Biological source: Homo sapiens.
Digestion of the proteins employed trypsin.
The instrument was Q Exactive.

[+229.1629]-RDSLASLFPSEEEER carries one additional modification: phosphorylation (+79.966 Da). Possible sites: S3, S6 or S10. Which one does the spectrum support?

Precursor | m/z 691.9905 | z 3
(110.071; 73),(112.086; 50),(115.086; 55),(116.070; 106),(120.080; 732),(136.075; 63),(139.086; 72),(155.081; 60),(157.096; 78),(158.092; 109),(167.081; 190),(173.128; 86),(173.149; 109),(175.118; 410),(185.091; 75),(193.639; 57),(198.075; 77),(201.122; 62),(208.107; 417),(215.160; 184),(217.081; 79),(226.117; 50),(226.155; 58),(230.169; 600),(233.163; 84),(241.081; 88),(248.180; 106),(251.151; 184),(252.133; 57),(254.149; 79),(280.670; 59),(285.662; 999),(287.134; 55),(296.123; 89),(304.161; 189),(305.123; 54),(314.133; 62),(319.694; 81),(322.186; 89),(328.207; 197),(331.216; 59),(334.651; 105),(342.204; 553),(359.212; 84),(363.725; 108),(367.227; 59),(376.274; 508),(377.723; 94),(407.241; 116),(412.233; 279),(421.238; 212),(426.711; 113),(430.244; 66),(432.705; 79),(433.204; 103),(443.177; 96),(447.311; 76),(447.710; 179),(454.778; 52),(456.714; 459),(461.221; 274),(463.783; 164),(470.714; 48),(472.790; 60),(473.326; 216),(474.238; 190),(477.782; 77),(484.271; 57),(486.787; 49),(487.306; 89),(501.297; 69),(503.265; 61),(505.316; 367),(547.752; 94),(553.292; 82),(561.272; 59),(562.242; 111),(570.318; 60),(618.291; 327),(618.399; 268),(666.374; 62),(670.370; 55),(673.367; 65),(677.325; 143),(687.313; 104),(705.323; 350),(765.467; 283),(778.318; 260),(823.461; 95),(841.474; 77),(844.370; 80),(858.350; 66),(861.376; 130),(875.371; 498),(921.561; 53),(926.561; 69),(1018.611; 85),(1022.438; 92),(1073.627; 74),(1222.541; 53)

It is on S3, making the peptide [+229.1629]-RDS[+79.9663]LASLFPSEEEER. For b3++ at 334.651 and b5++ at 426.711, S3 gives a match and placement on S6 gives none. The modification must be on S3, not on S10, to fit b5++ at 426.711, y6 at 778.318 and y7 at 875.371.

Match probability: 0.90
Peaks accounted for:
mz,ion
175.12,y1
304.16,y2
433.20,y3
562.24,y4
778.32,y6
875.37,y7
1022.44,y8
193.64,b1++
501.30,b2
251.15,b2++
334.65,b3++
426.71,b5++
158.09,y1-NH3
287.13,y2-NH3
858.35,y7-NH3
484.27,b2-NH3
570.32,b3-H3PO4
285.66,b3-H3PO4++
342.20,b4-H3PO4++
377.72,b5-H3PO4++
841.47,b6-H3PO4
421.24,b6-H3PO4++
461.22,b6-H2O++
477.78,b7-H3PO4++
296.12,internal PSE-H2O
314.13,internal PSE
443.18,internal PSEE
112.09,imm R-NH3
120.08,imm F
230.17,cleaved tag